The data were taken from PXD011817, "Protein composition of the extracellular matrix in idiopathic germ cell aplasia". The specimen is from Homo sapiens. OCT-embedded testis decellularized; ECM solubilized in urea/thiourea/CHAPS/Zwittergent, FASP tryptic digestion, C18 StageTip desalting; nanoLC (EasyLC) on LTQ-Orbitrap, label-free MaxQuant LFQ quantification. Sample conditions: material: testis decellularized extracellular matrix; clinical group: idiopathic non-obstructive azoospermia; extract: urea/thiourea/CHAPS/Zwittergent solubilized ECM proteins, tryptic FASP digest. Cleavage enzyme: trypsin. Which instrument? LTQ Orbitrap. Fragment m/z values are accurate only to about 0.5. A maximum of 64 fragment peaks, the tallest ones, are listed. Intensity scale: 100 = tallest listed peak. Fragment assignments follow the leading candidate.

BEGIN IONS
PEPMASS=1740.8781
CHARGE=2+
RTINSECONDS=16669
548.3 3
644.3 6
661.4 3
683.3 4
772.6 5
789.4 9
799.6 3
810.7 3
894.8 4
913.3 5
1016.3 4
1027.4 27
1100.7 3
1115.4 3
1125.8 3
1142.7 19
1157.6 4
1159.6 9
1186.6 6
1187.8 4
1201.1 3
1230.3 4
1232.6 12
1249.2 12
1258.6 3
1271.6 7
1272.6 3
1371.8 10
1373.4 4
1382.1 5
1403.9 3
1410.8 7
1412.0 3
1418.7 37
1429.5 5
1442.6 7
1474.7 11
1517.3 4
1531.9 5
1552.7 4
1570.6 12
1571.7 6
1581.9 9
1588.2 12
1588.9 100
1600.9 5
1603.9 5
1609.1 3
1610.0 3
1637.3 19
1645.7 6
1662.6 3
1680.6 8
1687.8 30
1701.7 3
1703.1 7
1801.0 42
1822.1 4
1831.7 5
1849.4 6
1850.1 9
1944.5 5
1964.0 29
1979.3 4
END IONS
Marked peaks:
- 1027.4: y9
- 1271.6: y11 +ED
- 1418.7: y12 +F
- 1531.9: y13 +L
- 1588.9: y14 +G
- 1687.8: y15 +V
- 1801.0: y16 +L
- 1964.0: y17 +Y
- 1382.1: y25²⁺
- 1410.8: y26²⁺ +G
- 1581.9: y30²⁺
- 548.3: b5
- 661.4: b6 +I
- 789.4: b8 +GA
- 1159.6: b11 +LQE
- 1570.6: y14-H2O
- 644.3: b6-NH3
- 1142.7: y10 or b11-NH3
- 1272.6: y11 M+1
Proposed sequence: (carb)-FQSAAIGALQEASEAYLVGLFEDTNLC(cam)AIHAK, 80%
Observed mass: 3479.742 Da